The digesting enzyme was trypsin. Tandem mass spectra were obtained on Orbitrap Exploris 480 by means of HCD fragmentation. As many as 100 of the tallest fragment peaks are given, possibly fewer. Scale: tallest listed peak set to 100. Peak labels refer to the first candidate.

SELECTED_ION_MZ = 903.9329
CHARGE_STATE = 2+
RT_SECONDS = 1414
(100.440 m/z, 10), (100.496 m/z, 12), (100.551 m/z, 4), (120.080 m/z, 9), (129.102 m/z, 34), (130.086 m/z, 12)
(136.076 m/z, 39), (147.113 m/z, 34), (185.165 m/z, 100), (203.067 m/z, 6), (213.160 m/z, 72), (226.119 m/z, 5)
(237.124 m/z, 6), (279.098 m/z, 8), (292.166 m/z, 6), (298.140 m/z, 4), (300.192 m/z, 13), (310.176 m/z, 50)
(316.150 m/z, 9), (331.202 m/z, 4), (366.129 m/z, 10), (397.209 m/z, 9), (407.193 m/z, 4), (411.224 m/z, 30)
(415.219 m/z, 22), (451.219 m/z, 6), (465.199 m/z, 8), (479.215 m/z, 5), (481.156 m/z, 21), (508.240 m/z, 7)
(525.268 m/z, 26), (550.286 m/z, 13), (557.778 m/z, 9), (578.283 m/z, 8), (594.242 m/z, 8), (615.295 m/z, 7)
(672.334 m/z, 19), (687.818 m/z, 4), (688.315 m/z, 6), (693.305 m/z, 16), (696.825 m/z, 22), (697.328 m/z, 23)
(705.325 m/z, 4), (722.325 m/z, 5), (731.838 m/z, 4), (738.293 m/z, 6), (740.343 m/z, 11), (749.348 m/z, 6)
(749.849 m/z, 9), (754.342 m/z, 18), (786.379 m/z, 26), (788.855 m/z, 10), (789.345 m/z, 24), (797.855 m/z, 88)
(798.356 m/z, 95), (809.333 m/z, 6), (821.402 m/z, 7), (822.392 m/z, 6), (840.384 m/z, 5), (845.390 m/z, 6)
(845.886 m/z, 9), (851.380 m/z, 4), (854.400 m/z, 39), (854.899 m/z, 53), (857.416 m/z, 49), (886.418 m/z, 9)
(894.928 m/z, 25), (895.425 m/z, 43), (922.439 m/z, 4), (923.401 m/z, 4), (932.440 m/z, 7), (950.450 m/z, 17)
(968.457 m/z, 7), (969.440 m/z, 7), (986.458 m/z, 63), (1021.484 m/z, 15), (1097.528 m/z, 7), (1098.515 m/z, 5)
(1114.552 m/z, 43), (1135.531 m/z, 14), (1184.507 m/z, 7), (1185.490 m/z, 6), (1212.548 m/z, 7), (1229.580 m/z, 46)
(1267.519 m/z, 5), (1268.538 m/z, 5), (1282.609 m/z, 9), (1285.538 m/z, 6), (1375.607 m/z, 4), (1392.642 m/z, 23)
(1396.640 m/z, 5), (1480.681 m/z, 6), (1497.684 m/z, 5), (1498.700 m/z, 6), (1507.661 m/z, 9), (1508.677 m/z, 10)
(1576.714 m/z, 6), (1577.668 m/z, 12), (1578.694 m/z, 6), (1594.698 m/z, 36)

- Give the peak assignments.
  120.080 immonium F
129.102 y1-H2O
130.086 y1-NH3
136.076 immonium Y
147.113 y1
185.165 a2
203.067 int. SD
213.160 b2
279.098 int. DY
292.166 y2-H2O
298.140 int. LSD-H2O
300.192 b3
310.176 y2
316.150 int. LSD
366.129 int. SDY
397.209 b4-H2O
407.193 int. YDK
411.224 y3
415.219 b4
479.215 int. LSDY
481.156 int. SDYD
508.240 y4-NH3
525.268 y4
550.286 a5
557.778 y9++
578.283 b5
615.295 y10++
672.334 y5
687.818 y11-H2O++
688.315 y11-NH3++
693.305 b6
696.825 y11++
697.328 y11++ isotope
740.343 b13-H2O++
749.348 b13++
749.849 b13++ isotope
754.342 y12++
786.379 y6
788.855 y13-H2O++
789.345 y13-NH3++
797.855 y13++
798.356 y13++ isotope
821.402 b7
840.384 y7-NH3
845.390 y14-H2O++
845.886 y14-NH3++
854.400 y14++
854.899 y14++ isotope
857.416 y7
894.928 prec-H2O++
895.425 prec-NH3++
932.440 b8-H2O
950.450 b8
968.457 y8-H2O
969.440 y8-NH3
986.458 y8
1021.484 b9
1097.528 y9-NH3
1114.552 y9
1135.531 b10
1212.548 y10-NH3
1229.580 y10
1375.607 y11-NH3
1392.642 y11
1396.640 b12
1497.684 b13
1498.700 b13 isotope
1507.661 y12
1577.668 y13-NH3
1594.698 y13

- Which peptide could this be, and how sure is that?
  VLSDYDKEANFNTYK
Estimated confidence: 99%

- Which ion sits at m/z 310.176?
  m/z 310.176 is due to y2, that is, the last 2 residues (YK), charge 1+.

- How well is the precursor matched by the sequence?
  That is an error of +2.2 ppm, since the calculated m/z is 903.9309.

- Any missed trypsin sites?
  The count is 1, after K7.